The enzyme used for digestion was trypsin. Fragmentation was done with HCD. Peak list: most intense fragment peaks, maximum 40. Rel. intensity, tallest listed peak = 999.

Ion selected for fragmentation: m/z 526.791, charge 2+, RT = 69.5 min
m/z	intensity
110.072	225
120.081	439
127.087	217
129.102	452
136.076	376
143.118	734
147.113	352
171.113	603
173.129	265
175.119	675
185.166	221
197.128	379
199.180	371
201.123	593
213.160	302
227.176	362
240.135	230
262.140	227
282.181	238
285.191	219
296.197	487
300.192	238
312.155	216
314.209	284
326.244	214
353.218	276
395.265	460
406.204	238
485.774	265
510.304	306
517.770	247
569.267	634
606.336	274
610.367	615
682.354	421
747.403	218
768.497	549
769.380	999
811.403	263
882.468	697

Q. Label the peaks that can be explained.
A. 136.076 (Y immonium); 143.118 (a2); 171.113 (b2); 175.119 (y1); 282.181 (internal VLS-H2O); 296.197 (internal LSL-H2O); 300.192 (internal VLS); 314.209 (internal LSL); 353.218 (b4-H2O); 406.204 (y4); 569.267 (y5); 682.354 (y6); 769.380 (y7); 882.468 (y8)

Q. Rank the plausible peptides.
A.
* AVLSLYSSGR 99%